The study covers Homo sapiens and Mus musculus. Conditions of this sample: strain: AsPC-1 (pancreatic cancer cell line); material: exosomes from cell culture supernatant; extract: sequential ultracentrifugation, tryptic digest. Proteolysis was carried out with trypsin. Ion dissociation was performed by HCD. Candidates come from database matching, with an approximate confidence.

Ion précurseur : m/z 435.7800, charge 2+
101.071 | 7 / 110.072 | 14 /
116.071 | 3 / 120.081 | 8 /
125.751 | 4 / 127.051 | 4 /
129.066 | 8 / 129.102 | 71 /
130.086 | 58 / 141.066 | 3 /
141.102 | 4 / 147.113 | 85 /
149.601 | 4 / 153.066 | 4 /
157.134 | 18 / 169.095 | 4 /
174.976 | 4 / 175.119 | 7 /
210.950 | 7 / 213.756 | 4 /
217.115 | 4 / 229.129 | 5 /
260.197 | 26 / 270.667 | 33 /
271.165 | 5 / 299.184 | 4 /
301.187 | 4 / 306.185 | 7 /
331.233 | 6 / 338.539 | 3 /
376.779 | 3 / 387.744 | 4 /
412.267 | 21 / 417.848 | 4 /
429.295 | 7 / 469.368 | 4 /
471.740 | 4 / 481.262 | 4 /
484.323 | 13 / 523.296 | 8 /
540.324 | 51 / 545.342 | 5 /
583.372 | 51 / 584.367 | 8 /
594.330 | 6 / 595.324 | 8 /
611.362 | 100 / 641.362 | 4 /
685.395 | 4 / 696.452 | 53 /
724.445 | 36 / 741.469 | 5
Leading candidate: RAALQALK
Certainty: confident
Modified residues: none | Theoretical neutral mass: 869.5447 Da | Error: +0.9 ppm | Share of listed intensity explained: 76% | Backbone bonds with an ion: 5 of 7 | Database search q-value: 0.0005
Assigned peaks: 611.362 [b6] | 147.113 [y1] | 129.102 [y1-H2O] | 130.086 [y1-NH3] | 696.452 [a7] | 583.372 [a6] | 540.324 [b5] | 724.445 [b7] | 270.667 [b5++] | 260.197 [y2] | 412.267 [b4] | 523.296 [b5-NH3] | 306.185 [b6++] | 101.071 [immonium Q] | 331.233 [y3] | 594.330 [b6-NH3] | 299.184 [b3]